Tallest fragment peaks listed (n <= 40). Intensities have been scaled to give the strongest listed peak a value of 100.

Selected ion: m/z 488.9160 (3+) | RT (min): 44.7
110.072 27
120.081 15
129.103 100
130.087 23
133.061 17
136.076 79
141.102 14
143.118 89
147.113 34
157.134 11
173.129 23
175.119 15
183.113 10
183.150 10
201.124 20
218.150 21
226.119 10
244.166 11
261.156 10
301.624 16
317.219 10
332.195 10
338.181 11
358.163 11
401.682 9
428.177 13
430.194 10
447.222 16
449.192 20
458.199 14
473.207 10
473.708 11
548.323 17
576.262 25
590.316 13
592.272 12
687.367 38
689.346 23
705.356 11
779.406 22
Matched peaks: y1-H2O 129.103, y1-NH3 130.087, imm Y 136.076, y1 147.113, y2 261.156, y3 332.195, internal LED 358.163, y4-NH3 430.194, y4 447.222, y5 576.262, b5 592.272, y6 689.346, b6 705.356
Best hit: ANKYDLALEDANK - 99%
Modifications: none
Monoisotopic mass: 1463.7256 Da
Precursor error: +0.4 ppm
Cleavages seen: 8 of 12
Taxon: Tenebrio molitor
Order not fixed by the main ion series: A1-D5

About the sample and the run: In terms of species, the sample is from Tenebrio molitor. Experimental condition: material: ovary; time: 1 days post-eclosion. The protease used was trypsin. MS instrument: Q Exactive HF | fragmentation: HCD.